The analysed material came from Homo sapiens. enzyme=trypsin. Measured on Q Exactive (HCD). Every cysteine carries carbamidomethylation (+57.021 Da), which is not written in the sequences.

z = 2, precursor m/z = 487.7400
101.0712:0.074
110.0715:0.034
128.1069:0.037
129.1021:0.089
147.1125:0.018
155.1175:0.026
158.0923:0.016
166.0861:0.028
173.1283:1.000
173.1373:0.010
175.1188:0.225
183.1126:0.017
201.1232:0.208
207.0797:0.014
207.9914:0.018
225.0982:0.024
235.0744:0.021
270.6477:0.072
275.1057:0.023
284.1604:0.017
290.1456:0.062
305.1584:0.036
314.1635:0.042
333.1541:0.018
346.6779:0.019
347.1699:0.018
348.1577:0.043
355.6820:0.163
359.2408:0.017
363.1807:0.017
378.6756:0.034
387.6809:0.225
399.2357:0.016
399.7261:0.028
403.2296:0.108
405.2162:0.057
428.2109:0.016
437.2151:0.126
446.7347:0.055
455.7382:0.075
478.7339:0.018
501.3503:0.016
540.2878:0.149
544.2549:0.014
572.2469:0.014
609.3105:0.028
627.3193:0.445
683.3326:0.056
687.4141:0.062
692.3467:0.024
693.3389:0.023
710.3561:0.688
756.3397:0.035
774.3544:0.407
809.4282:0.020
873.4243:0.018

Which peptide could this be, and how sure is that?
TVM[Oxidation]SHLDR (confidence 0.99)

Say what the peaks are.
- 110.0715: H immonium
- 158.0923: y1-NH3
- 173.1283: a2
- 175.1188: y1
- 183.1126: b2-H2O
- 201.1232: b2
- 207.0797: int(M[Oxidation]S-CO)
- 225.0982: int(SH)
- 235.0744: int(M[Oxidation]S)
- 270.6477: y4^2
- 284.1604: b3-CH4SO
- 290.1456: y2
- 305.1584: y5-H2O^2
- 314.1635: y5^2
- 348.1577: b3
- 355.6820: y6-CH4SO^2
- 378.6756: y6-H2O^2
- 387.6809: y6^2
- 403.2296: y3
- 405.2162: y7-CH4SO^2
- 428.2109: y7-H2O^2
- 437.2151: y7^2
- 455.7382: prec-CH4SO^2
- 478.7339: prec-H2O^2
- 540.2878: y4
- 544.2549: a5
- 572.2469: b5
- 609.3105: y5-H2O
- 627.3193: y5
- 710.3561: y6-CH4SO
- 756.3397: y6-H2O
- 774.3544: y6
- 809.4282: y7-CH4SO
- 873.4243: y7

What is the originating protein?
N-acetyltaurine hydrolase (PTER, Q96BW5), residues 226 to 233.

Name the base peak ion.
The peak at m/z 173.1283 is the ion a2, which here means the first 2 residues (TV), charge 1+, minus CO.

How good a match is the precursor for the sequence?
Referenced to the computed m/z of 487.7398, the error is +0.3 ppm.

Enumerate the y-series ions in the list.
y1, y2, y3, y4, y5, y6 and y7.